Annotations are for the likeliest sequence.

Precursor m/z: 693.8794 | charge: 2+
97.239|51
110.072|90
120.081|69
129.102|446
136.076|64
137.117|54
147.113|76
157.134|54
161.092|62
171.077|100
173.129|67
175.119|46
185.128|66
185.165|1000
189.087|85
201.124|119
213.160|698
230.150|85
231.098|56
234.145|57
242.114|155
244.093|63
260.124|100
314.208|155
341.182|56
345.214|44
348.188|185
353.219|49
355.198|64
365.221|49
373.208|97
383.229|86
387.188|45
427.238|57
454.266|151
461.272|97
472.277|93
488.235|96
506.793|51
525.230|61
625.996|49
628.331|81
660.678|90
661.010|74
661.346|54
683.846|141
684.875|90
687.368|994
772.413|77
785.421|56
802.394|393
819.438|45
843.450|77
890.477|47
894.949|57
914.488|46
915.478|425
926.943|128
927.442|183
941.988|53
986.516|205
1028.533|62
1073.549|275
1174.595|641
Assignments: y1-H2O 129.102, y1 147.113, int. AL-CO 157.134, int. TS-CO 161.092, int. TS-H2O 171.077, int. VT-CO 173.129, int. AL 185.128, a2 185.165, int. TS 189.087, int. VT 201.124, b2 213.160, y2 234.145, int. TSA-H2O 242.114, int. TSA 260.124, b3 314.208, y3 348.188, int. TSAL 373.208, b4-H2O 383.229, int. SALD 387.188, b5-H2O 454.266, y4 461.272, b5 472.277, y12-H2O^2 628.331, parent-H2O^2 684.875, y6 687.368, y7 802.394, y8 915.478, y9 986.516, y10 1073.549, y11 1174.595
Rank 1: IVTSALDPEINSK
Conf.: near certain
Modified residues: none
Theoretical neutral mass: 1385.7402 Da
Share of listed intensity explained: 75%
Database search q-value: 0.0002
Protein match: Uridine kinase (l(2)k01209, Q8MQK4)
Residues: 591-603
Organism: Drosophila melanogaster
Residues the ladder does not order: I1-V2, P8-E9

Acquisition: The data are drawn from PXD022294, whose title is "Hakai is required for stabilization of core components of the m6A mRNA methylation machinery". The biological source of the sample is Drosophila melanogaster. Experimental condition: strain: S2R+; material: cells; silac mix: Hakai knockdown (heavy) vs lacZ control knockdown (light), forward. Digestion enzyme: trypsin. Spectra from Q Exactive Plus, fragmentation method HCD.